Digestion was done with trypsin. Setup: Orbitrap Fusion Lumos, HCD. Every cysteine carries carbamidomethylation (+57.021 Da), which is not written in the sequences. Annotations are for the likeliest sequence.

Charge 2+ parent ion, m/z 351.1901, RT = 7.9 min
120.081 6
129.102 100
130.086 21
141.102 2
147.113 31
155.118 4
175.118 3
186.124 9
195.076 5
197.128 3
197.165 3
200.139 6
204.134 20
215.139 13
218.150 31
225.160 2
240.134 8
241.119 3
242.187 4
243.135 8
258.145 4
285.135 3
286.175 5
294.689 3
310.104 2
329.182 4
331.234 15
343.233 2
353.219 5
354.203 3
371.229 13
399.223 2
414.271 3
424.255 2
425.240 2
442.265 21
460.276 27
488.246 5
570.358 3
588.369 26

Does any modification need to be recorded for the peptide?
Negative.

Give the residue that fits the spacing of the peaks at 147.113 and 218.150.
The match is alanine (A): gap 71.037, residue mass 71.037.

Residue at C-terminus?
K (lysine).

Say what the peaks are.
y1 at 147.113, y2 at 218.150, b2 at 285.135, y1-H2O at 129.102, y1-NH3 at 130.086, y2-H2O at 200.139, y3-NH3 at 258.145, y4-NH3 at 329.182, immonium F at 120.081

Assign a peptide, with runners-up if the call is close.
FHAAGAK - high